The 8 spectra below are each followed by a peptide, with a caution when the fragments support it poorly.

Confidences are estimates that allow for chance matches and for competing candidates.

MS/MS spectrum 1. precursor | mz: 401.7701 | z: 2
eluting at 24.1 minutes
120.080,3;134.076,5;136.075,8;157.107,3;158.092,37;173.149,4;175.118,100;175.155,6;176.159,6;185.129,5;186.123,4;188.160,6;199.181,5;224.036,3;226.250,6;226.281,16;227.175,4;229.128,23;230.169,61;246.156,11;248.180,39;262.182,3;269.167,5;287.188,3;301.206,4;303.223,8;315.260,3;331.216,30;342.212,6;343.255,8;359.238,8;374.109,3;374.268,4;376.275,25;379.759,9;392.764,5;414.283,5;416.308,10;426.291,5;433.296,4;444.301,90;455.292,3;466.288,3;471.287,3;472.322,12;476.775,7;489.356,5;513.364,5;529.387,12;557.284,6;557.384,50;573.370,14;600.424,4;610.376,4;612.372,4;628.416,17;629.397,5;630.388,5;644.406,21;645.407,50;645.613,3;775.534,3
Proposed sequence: none found
Measured neutral mass: 801.526 Da

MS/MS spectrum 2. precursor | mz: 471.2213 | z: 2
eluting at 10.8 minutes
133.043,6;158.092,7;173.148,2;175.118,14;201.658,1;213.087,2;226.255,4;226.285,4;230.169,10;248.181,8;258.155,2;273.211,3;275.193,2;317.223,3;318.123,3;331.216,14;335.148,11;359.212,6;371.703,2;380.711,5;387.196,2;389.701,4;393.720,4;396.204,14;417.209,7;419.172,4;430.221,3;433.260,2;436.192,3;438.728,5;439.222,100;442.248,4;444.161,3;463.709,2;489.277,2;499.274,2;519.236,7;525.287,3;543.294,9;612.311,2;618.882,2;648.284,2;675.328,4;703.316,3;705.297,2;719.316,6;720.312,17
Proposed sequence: none found
Measured neutral mass: 940.428 Da

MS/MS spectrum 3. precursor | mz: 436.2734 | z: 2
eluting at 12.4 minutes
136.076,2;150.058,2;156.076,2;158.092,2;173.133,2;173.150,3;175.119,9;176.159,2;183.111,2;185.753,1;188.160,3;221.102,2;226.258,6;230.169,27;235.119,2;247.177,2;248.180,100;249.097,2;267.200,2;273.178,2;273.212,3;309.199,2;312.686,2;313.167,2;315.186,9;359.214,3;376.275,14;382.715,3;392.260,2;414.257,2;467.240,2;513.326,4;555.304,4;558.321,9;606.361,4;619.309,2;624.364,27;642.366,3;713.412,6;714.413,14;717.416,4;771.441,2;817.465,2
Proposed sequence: unknown
Measured neutral mass: 870.532 Da

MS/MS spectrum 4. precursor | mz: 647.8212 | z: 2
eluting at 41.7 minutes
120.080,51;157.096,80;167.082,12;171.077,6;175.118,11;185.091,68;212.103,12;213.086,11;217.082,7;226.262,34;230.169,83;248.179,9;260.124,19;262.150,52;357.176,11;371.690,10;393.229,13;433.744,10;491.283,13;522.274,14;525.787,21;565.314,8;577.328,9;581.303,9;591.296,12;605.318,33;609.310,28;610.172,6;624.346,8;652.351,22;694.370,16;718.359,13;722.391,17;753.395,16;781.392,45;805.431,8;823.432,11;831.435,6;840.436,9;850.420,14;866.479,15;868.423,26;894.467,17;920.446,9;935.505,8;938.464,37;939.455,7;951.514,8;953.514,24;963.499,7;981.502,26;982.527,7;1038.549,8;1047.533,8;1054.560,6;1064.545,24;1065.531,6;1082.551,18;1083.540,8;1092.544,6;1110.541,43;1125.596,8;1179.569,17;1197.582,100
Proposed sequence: no reliable match
Measured neutral mass: 1293.628 Da

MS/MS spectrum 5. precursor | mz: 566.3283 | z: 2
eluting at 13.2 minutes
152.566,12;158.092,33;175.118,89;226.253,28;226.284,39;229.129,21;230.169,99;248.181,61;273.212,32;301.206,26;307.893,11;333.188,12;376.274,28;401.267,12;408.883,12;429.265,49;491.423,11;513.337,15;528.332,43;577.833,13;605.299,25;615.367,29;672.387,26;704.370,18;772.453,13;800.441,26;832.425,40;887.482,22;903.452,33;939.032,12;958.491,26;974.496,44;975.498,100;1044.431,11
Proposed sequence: no reliable match
Measured neutral mass: 1130.642 Da

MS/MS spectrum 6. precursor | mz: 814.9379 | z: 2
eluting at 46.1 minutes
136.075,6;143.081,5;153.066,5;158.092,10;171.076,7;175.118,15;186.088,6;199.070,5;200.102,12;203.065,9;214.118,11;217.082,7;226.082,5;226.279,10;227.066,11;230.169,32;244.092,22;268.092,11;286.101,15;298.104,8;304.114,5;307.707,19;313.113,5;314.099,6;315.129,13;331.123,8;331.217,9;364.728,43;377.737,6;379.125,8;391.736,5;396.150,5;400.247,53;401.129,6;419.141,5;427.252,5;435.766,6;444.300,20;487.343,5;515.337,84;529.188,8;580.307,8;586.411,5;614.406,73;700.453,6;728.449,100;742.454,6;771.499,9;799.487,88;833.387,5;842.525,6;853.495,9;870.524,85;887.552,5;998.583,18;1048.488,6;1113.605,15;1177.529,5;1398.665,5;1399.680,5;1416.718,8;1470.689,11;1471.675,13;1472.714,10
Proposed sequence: no reliable match
Measured neutral mass: 1627.861 Da

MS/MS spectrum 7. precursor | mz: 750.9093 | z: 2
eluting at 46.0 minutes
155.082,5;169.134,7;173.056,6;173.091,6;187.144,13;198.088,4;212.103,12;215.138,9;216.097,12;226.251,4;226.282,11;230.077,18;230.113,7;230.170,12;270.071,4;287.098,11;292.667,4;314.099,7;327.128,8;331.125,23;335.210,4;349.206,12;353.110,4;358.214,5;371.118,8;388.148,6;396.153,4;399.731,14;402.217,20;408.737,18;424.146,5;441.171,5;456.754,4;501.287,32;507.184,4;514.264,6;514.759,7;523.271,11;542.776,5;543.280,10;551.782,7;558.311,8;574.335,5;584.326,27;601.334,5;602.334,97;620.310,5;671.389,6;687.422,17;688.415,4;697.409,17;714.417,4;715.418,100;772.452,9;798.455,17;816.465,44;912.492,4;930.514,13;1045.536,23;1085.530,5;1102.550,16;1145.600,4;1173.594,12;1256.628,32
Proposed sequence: no confident match
Measured neutral mass: 1499.804 Da

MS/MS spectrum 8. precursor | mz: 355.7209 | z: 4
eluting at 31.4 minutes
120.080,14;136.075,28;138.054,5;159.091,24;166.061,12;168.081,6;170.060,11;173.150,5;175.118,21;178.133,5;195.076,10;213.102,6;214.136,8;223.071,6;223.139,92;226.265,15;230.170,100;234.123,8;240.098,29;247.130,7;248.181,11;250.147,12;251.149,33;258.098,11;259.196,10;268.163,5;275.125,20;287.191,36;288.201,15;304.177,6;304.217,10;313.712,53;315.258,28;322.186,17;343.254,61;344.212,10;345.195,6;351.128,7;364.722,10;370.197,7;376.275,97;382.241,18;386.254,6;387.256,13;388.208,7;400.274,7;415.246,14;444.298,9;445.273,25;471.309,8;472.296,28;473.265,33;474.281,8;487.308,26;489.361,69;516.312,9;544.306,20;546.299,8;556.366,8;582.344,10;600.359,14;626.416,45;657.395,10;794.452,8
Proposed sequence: [+229.1629]-GWALHHLK[+229.1629], 0.95
Mods: a TMT 6/10/11-plex tag on the N-terminus and a TMT 6/10/11-plex tag on K8
Chemical formula: C62[13C]8H108N16[15N]2O13
Bonds covered: 7 of 7
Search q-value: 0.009
From protein: Protein disulfide isomerase CRELD1 (CRELD1, Q96HD1)
Location: 235-242
Measured neutral mass: 1418.854 Da
Fragment matches: 376.28 -> y1, 489.36 -> y2, 626.42 -> y3, 313.71 -> y3++, 382.24 -> y4++, 287.19 -> b1, 473.27 -> b2, 544.31 -> b3, 657.40 -> b4, 794.45 -> b5, 259.20 -> a1, 445.27 -> a2, 516.31 -> a3, 322.19 -> internal ALH, 388.21 -> internal LHH, 159.09 -> imm. W, 230.17 -> tag ion

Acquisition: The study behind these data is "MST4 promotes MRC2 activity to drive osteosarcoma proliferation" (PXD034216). The sample comes from Homo sapiens. The digestion used trypsin. Tandem mass spectra were obtained on Orbitrap Fusion by means of HCD fragmentation.